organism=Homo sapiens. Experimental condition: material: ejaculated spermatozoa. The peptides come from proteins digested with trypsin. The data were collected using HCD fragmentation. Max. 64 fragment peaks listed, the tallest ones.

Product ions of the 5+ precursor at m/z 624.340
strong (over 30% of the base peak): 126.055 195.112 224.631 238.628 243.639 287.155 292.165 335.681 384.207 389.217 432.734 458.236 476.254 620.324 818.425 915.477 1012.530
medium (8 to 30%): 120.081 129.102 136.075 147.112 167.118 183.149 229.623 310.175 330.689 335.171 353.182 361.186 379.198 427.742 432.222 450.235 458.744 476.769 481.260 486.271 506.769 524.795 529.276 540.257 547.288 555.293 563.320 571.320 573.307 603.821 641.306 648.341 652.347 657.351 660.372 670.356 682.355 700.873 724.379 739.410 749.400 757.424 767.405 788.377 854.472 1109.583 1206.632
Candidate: PPPSPPPPPPPPASPLPPPPPPPPPTPSSTTK, probability 99%
Mods: none
Molecular formula: C149H225N33O40
Theoretical neutral mass: 3116.6587 Da
Source protein: Acrosin (ACR, P10323)
Organism: Homo sapiens
Precursor neutral mass: 3116.664 Da
Residues the ladder does not order: P9-P15, L16-P17, P27-T31
Peaks accounted for: [(147.112, "y(1)"), (620.324, "y(6)"), (361.186, "y(7)^2+"), (818.425, "y(8)"), (915.477, "y(9)"), (1012.530, "y(10)"), (506.769, "y(10)^2+"), (1109.583, "y(11)"), (555.293, "y(11)^2+"), (1206.632, "y(12)"), (603.821, "y(12)^2+"), (652.347, "y(13)^2+"), (700.873, "y(14)^2+"), (749.400, "y(15)^2+"), (854.472, "y(17)^2+"), (195.112, "b(2)"), (292.165, "b(3)"), (379.198, "b(4)"), (476.254, "b(5)"), (573.307, "b(6)"), (670.356, "b(7)"), (767.405, "b(8)"), (129.102, "y(1)-18"), (167.118, "a(2)"), (739.410, "a(8)"), (353.182, "internal PPAS"), (389.217, "internal PPPP"), (450.235, "internal PPPAS"), (486.271, "internal PPPPP"), (547.288, "internal PPPPAS"), (563.320, "internal PPASPL")]